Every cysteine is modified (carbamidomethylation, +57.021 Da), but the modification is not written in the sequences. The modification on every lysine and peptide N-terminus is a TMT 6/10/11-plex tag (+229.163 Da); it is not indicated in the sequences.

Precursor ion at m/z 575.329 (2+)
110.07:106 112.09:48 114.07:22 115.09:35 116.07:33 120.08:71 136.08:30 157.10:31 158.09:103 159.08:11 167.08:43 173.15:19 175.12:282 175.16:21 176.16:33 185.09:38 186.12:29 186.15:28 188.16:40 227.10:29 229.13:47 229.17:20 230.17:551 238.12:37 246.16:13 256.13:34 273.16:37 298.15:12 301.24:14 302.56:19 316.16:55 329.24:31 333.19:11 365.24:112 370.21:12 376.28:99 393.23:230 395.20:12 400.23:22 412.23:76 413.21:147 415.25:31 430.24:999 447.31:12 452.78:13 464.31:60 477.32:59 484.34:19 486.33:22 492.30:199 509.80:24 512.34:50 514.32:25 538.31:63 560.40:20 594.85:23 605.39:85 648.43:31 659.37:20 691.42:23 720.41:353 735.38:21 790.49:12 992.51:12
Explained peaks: 175.12 (y1 +R); 246.16 (y2 +A); 333.19 (y3 +S); 430.24 (y4 +P); 393.23 (b1 +Y); 492.30 (b2 +V); 605.39 (b3 +L); 720.41 (b4 +D); 158.09 (y1-17); 229.13 (y2-17); 316.16 (y3-17); 412.23 (y4-18); 413.21 (y4-17); 370.21 (y7-18^2); 365.24 (a1); 464.31 (a2); 157.10 (internal PS-28); 159.08 (internal SA); 167.08 (internal PS-18); 185.09 (internal PS); 238.12 (internal PSA-18); 256.13 (internal PSA); 112.09 (imm. R-17); 136.08 (imm. Y); 230.17 (cleaved tag)
Rank 1: YVLDPSAR (0.99)
Theoretical neutral mass: 1148.6393 Da
Bonds covered: 7 of 7
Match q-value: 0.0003
From protein: Valine--tRNA ligase (Vars1, Q9Z1Q9)
Protein positions: 174-181
Organism: Mus musculus
Precursor neutral mass: 1148.643 Da

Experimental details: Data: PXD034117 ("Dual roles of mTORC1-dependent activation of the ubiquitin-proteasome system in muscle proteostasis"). The biological source of the sample is Mus musculus. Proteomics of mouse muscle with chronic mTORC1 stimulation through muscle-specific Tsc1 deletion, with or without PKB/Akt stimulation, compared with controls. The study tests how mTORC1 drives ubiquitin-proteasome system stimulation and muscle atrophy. Peptides were generated by digestion with trypsin. The spectra were recorded on Q Exactive HF.